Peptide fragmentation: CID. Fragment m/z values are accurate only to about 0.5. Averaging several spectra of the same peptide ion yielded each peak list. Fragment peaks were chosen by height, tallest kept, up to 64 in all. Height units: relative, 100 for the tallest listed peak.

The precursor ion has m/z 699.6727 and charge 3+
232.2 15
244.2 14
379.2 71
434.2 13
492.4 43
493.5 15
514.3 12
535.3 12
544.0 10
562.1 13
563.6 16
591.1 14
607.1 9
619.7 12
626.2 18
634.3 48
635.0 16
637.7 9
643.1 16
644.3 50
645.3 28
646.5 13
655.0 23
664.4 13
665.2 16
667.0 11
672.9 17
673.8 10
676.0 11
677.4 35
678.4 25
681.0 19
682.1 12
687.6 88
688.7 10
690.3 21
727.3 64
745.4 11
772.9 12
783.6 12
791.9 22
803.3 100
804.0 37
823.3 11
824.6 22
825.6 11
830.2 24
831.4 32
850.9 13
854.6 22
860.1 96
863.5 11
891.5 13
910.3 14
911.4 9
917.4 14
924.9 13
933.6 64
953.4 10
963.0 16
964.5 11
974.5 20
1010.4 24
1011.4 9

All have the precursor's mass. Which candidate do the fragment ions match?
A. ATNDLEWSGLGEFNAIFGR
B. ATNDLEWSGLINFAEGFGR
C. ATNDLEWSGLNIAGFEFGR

A, peptide ATNDLEWSGLGEFNAIFGR. b and y ions matched: 18 for A, 14 for B and 15 for C.

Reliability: near certain
Explained peaks: y2 232.2, y3 379.2, y4 492.4, y4 isotope 493.5, y11++ 591.1, y12++ 634.3, b6 644.3, b6 isotope 645.3, y6 677.4, y13++ 727.3, y14++ 791.9, b15++ 803.3, y7 824.6, y7 isotope 825.6, b7 830.2, b16++ 860.1, b8 917.4, b17++ 933.6, y8 953.4, y17++ 963.0, b9 974.5, y9 1010.4, y9 isotope 1011.4